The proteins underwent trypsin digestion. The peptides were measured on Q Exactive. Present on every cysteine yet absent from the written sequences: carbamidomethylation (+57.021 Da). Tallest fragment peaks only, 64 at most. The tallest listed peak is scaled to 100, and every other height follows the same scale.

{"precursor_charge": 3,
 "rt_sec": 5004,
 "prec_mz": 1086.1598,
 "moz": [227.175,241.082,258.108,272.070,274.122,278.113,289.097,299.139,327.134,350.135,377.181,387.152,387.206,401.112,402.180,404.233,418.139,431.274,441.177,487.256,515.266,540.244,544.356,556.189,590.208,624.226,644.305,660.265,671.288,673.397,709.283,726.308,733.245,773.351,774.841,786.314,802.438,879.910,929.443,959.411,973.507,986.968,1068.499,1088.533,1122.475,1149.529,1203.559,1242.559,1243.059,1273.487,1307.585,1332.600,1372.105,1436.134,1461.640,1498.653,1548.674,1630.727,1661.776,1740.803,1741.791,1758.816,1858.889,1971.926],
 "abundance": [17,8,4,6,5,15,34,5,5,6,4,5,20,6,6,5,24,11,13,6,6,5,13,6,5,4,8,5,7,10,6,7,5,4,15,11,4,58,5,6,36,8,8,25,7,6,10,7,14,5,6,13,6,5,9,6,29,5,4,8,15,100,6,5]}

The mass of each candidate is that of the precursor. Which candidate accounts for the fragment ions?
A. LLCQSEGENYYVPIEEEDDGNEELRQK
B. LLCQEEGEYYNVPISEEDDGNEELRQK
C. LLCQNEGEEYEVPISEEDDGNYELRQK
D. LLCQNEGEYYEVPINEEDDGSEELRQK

The answer is B. Matched b and y ions by option: 13 for A, 26 for B, 6 for C and 14 for D.

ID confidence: confident
Assigned peaks: 1758.82 -> y15, 879.91 -> y15^2, 973.51 -> y8, 289.10 -> CQ internal, 1548.67 -> y13, 1088.53 -> y9, 418.14 -> CQE internal, 387.21 -> b3, 227.18 -> b2, 774.84 -> y13^2, 1741.79 -> y15-NH3, 278.11 -> YN internal, 1243.06 -> y21^2+i, 1332.60 -> y11, 544.36 -> y4, 441.18 -> YYN internal, 431.27 -> y3, 673.40 -> y5, 1203.56 -> y10, 1461.64 -> y12, 1740.80 -> y15-H2O, 644.31 -> b5, 1242.56 -> y21^2, 1122.48 -> b9, 671.29 -> PISEED internal, 402.18 -> LCQ internal, 487.26 -> y8^2, 1498.65 -> b12, 1149.53 -> y19^2, 350.14 -> GEY internal, 515.27 -> b4, 959.41 -> b8, 1971.93 -> y17, 540.24 -> YYNV internal, 299.14 -> YY-CO internal, 274.12 -> LC internal, 387.15 -> QEE internal, 929.44 -> y16^2, 327.13 -> YY internal, 773.35 -> b6, 802.44 -> y6, 258.11 -> QE internal, 377.18 -> YNV internal